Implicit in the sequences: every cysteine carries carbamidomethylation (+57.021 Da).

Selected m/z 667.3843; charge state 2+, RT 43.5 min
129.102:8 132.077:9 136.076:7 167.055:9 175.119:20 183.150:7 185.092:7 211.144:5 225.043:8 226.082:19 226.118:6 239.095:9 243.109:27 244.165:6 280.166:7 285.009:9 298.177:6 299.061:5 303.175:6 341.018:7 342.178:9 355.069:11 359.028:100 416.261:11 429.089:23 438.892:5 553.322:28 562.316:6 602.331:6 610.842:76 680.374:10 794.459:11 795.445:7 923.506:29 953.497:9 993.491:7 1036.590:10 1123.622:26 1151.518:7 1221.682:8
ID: IPSLQ[Deamidated]QLHLQR
Certainty: 50%
Other contenders: IPSLQQ[Deamidated]LHLQR - 50%
Protein: Leucine-rich repeat-containing protein 27 (LRRC27, Q9C0I9); Position in protein: 66-76; Protein's organism: Homo sapiens
Peak identities (top candidate):
mz,ion
175.119,y1
303.175,y2
416.261,y3
553.322,y4
794.459,y6
923.506,y7
1036.590,y8
1123.622,y9
562.316,y9^2
610.842,y10^2
211.144,b2
298.177,b3
602.331,y10-NH3^2
280.166,b3-H2O
183.150,a2
185.092,internal-PS

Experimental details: Sample source (organism): Homo sapiens. Protease for the digest: trypsin. The experiment used HCD for fragmentation.